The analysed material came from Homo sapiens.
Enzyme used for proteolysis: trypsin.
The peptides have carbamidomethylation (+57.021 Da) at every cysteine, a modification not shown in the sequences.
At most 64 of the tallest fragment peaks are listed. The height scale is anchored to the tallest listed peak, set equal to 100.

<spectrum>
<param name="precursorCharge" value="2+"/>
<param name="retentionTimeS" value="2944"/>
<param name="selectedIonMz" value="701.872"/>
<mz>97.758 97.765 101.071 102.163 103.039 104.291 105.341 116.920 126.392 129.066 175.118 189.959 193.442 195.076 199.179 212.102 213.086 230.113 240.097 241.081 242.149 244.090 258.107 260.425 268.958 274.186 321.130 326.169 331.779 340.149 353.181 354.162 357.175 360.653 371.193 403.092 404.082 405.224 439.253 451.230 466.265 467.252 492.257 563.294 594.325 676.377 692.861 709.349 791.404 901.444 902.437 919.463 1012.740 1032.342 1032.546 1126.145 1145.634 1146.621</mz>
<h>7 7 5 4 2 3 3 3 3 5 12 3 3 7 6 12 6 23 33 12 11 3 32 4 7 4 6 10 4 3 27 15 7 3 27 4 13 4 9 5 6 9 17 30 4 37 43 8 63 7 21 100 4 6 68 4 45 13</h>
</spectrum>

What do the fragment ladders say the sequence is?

Precursor (2+) at m/z 701.872: neutral mass 1401.729 Da.

y series, reading in from the C-terminus, initial value water plus a proton (19.018):
y1 175.118: +156.100 = R
y2 274.186: +99.068 = V
y3 405.224: +131.038 = M
y4 492.257: +87.033 = S
y5 563.294: +71.037 = A
y6 676.377: +113.083 = L/I
y7 791.404: +115.027 = D
y8 919.463: +128.059 = Q
y9 1032.546: +113.083 = L/I
y10 1145.634: +113.088 = L/I
Beyond the last y ion, up to the whole peptide (MH+): 257.10 = perhaps A + W, or C(+57.02) + P, or E + Q (order unknown)

b series | from N-terminus | start H+ (1.007):
b2 258.107: +257.100 = perhaps A + W, or C(+57.02) + P, or E + Q (order unknown)
b3 371.193: +113.086 = L/I

These steps get as far as <gap 257.100>LLQDLASMVR, leaving the gaps open. L stands for leucine or isoleucine, which have the same mass.

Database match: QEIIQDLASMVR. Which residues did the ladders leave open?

Gap 257.100 -> QE (257.101)
Whole peptide: calculated 1401.729 Da, measured 1401.729.

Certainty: 95%
Fragment annotation: {"a1": 101.071, "y1": 175.118, "a2": 230.113, "b2-H2O": 240.097, "b2-NH3": 241.081, "int(IQ)": 242.149, "int(QD)": 244.090, "b2": 258.107, "y2": 274.186, "b3-H2O": 353.181, "b3-NH3": 354.162, "int(IQD)": 357.175, "b3": 371.193, "y3": 405.224, "y8-H2O 2+": 451.230, "b4-H2O": 466.265, "b4-NH3": 467.252, "y4": 492.257, "y5": 563.294, "b5-H2O": 594.325, "y6": 676.377, "prec-H2O 2+": 692.861, "b6-H2O": 709.349, "y7": 791.404, "y8-H2O": 901.444, "y8-NH3": 902.437, "y8": 919.463, "y9": 1032.546, "y10": 1145.634}